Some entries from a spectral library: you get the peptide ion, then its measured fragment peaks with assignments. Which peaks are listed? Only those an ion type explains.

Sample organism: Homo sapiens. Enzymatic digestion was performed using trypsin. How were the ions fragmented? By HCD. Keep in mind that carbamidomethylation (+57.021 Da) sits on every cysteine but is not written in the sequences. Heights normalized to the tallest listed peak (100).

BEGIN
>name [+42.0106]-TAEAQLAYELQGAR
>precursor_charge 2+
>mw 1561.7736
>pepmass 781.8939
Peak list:
101.071 = 13 [imm(Q)]
102.055 = 17 [imm(E)]
129.066 = 7 [internal-GA]
136.075 = 45 [imm(Y)]
158.092 = 9 [y1-17]
173.092 = 8 [internal-AE-28]
175.119 = 36 [y1]
183.076 = 8 [internal-AE-18]
197.091 = 68 [b2-18]
200.102 = 12 [internal-AQ]
201.087 = 69 [internal-AE]
215.102 = 13 [b2]
242.149 = 10 [internal-QL]
272.124 = 11 [internal-AEA]
303.177 = 26 [y3]
311.133 = 10 [internal-EAQ-18]
313.185 = 8 [internal-AQL]
316.151 = 12 [a3]
329.145 = 9 [internal-EAQ]
344.144 = 100 [b3]
414.204 = 8 [y4-17]
415.181 = 66 [b4]
431.234 = 18 [y4]
543.241 = 14 [b5]
544.318 = 26 [y5]
656.323 = 25 [b6]
673.363 = 26 [y6]
836.424 = 57 [y7]
907.460 = 87 [y8]
1020.546 = 49 [y9]
1148.603 = 27 [y10]
1219.637 = 15 [y11]
END
Assignment confidence: 99%

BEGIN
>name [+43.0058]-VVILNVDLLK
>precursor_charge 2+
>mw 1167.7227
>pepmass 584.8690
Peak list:
143.082 = 57 [b1]
242.151 = 95 [b2]
329.146 = 14 [internal-NVD]
355.234 = 34 [b3]
373.284 = 15 [y3]
442.231 = 9 [internal-LNVD]
587.379 = 11 [y5]
701.421 = 48 [y6]
814.507 = 100 [y7]
927.596 = 68 [y8]
1026.650 = 12 [y9]
END
Assignment confidence: 99%

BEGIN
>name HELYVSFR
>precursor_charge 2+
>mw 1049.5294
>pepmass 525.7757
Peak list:
110.072 = 73 [imm(H)]
120.082 = 17 [imm(F)]
136.077 = 20 [imm(Y)]
158.094 = 4 [y1-17]
175.120 = 11 [y1]
215.141 = 2 [internal-EL-28]
235.109 = 3 [internal-SF]
239.115 = 27 [a2]
243.136 = 2 [internal-EL]
249.100 = 20 [b2-18]
267.111 = 60 [b2]
277.157 = 3 [internal-LY]
305.164 = 4 [y2-17]
322.191 = 2 [y2]
362.185 = 20 [b3-18]
380.198 = 7 [b3]
392.195 = 6 [y3-17]
409.222 = 8 [y3]
491.265 = 2 [y4-17]
508.290 = 14 [y4]
515.264 = 2 [a4]
516.772 = 6 [precursor-18^2]
543.260 = 4 [b4]
642.323 = 2 [b5]
671.356 = 35 [y5]
784.440 = 100 [y6]
895.470 = 5 [y7-18]
913.484 = 74 [y7]
END
Assignment confidence: 99%